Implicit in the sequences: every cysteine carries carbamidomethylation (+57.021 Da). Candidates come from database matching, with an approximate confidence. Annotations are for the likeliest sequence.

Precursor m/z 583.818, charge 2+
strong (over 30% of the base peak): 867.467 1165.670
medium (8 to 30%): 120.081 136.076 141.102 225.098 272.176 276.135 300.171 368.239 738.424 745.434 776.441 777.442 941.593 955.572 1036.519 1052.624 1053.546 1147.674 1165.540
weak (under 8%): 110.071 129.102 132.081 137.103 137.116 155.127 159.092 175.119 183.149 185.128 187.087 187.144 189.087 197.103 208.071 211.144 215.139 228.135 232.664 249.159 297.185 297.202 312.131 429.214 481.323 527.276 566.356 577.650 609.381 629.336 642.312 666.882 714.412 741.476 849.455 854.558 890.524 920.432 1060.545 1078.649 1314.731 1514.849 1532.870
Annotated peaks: y8 = 867.467, a2 = 272.176, y7 = 738.424, y9 = 1053.546, b2 = 300.171, y9-NH3 = 1036.519, y4 = 368.239, y1 = 155.127, y8-H2O = 849.455, W immonium = 159.092, y6 = 609.381, y3 = 297.202, y1-H2O = 137.116, y9 2+ = 527.276, y5 = 481.323, b3 = 429.214
Proposed peptide: LWEEQLAAAK[Label:13C(6)15N(2)]
Chance of being right: 0.99
Other candidates: none
Calculated monoisotopic mass: 1165.6223 Da
Intensity explained: 38%
Cleavages seen: 8 of 9
From protein: Glucosidase 2 subunit beta (PRKCSH, P14314)
Protein positions: 197-206
Species: Homo sapiens
Residues whose order the peaks leave open: none

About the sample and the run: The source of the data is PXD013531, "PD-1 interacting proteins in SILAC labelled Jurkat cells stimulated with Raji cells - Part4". The sample originates from Homo sapiens. The sample was digested using trypsin. The instrument used was Orbitrap Fusion Lumos. Multiply charged fragments may be listed at their singly charged m/z, since the data were charge-deconvoluted.